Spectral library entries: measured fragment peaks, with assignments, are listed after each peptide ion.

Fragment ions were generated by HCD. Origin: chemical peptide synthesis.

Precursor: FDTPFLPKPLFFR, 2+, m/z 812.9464
120.0807 6 F immonium
129.1017 2
136.0753 2
171.1121 2
175.1186 4 y1+
211.1429 1 int LP
217.1329 11 int PF-CO
226.1534 5 int PK
235.1075 3 a2+
243.1155 4
244.1646 2
245.1275 21 int PF
262.1550 3
263.1021 15 b2+
322.1868 2 y2+
328.1641 3 int TPF-H2O
330.2198 1
346.1339 1 b3-H2O+
346.1761 6 int TPF
358.2113 10 int PFL
364.1486 7 b3+
417.1754 4
427.2376 2
431.2647 2
441.2509 2
443.1895 2 b4-H2O+
452.7741 3 y7++
459.2580 2 int TPFL
461.2037 4 b4+
507.2215 1
509.3108 6 y8++
509.8201 1
556.2863 2
562.2595 1
574.2977 2
580.2710 1 a5+
583.3594 1 int PFLPK
590.2625 2 b5-H2O+
608.2709 4 b5+
620.3116 2
631.3748 27 y10++
659.8889 3
662.3630 2 y5-NH3+
672.8945 4 y11-H2O++
675.3505 1
679.3915 16 y5+
681.8983 15 y11++
693.3585 2 a6+
703.3413 3 b6-H2O+
721.3566 2 b6+
730.4225 3 int PKPLFF
739.4067 3 y12++
803.9404 4 precursor-H2O++
807.4833 4 y6+
862.6932 2
887.5128 4 y7-NH3+
904.5378 100 y7+
1017.6199 16 y8+
1164.6888 10 y9+
1201.6941 1
1261.7377 19 y10+
1353.4785 1
1362.7913 2 y11+
1632.5214 2
Probability correct: 99%